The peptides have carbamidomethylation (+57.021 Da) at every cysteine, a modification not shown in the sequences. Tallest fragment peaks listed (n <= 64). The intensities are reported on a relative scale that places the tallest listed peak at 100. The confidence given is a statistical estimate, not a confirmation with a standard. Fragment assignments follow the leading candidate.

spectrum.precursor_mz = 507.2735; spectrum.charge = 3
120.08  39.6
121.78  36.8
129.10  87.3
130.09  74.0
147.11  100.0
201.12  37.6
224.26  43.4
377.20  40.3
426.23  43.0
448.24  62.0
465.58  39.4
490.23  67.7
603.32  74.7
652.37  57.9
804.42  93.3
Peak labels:
y1-H2O 129.10
y1-NH3 130.09
y1 147.11
y3 377.20
y11(3+) 426.23
y4 448.24
b4 490.23
b5 603.32
y7 804.42
Candidates: {"KDVM(ox)LLDLQATEK": 0.99}
Modifications: oxidation on M4
Error: +1.5 ppm
Matched intensity: 72%
Bond coverage: 7 of 12
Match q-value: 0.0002
Protein match: PTS system, fructose specific IIABC components (SP_0877, A0A0H2UPH7)
Species: Streptococcus pneumoniae
Measured neutral mass: 1518.799 Da
Order not fixed by the main ion series: K1-D2, V3-M4, D7-Q9, T11-E12

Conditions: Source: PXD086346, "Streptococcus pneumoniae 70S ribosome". This one is from Streptococcus pneumoniae TIGR4. The study checks for ribosomal protein bL27 and its N-terminal processing in purified 70S ribosomes of Streptococcus pneumoniae. Ribosomes from wild-type TIGR4 are compared with those from a TIGR4 mutant lacking the Prp protease, one run each. Experimental condition: strain: TIGR4; material: purified 70S ribosome; extract: in-gel trypsin digest, three gel slices. Digestion: trypsin. Instrument for these spectra: Q Exactive HF.